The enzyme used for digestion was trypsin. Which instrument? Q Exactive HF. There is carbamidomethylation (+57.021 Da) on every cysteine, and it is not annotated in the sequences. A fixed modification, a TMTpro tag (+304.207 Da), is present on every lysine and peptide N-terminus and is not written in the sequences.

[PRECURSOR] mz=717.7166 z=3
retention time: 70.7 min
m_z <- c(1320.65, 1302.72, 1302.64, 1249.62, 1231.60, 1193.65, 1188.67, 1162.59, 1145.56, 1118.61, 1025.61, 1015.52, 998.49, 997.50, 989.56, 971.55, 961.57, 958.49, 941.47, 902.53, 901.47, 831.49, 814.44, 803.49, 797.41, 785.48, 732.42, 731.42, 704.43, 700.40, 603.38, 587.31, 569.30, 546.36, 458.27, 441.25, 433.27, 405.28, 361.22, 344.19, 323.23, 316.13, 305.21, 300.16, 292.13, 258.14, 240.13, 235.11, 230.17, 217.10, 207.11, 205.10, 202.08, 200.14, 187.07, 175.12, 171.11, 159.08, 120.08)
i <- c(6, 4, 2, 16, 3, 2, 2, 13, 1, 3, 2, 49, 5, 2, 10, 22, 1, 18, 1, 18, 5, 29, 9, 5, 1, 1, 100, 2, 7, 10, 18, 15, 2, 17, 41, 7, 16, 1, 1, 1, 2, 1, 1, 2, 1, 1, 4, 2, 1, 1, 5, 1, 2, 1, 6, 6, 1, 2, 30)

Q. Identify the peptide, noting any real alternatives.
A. {"QLGEVASFGGSNIEPSVR": "99%"}

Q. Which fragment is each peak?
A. 175.12 [y1] | 361.22 [y3] | 458.27 [y4] | 587.31 [y5] | 700.40 [y6] | 814.44 [y7] | 901.47 [y8] | 958.49 [y9] | 1015.52 [y10] | 1162.59 [y11] | 1249.62 [y12] | 1320.65 [y13] | 433.27 [b1] | 546.36 [b2] | 603.38 [b3] | 732.42 [b4] | 831.49 [b5] | 902.53 [b6] | 989.56 [b7] | 1193.65 [b9] | 344.19 [y3-NH3] | 441.25 [y4-NH3] | 569.30 [y5-H2O] | 797.41 [y7-NH3] | 941.47 [y9-NH3] | 997.50 [y10-H2O] | 998.49 [y10-NH3] | 1145.56 [y11-NH3] | 1231.60 [y12-H2O] | 1302.64 [y13-H2O] | 971.55 [b7-H2O] | 1118.61 [b8-H2O] | 405.28 [a1] | 704.43 [a4] | 803.49 [a5] | 961.57 [a7] | 159.08 [AS internal] | 171.11 [LG internal] | 187.07 [GE internal] | 202.08 [SN internal] | 205.10 [FG internal] | 207.11 [SF-CO internal] | 217.10 [SF-H2O internal] | 235.11 [SF internal] | 240.13 [VAS-H2O internal] | 258.14 [VAS internal] | 292.13 [SFG internal] | 300.16 [LGE internal] | 316.13 [GGSN internal] | 120.08 [F immonium] | 305.21 [tag ion]

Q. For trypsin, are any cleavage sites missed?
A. Missed cleavages: none.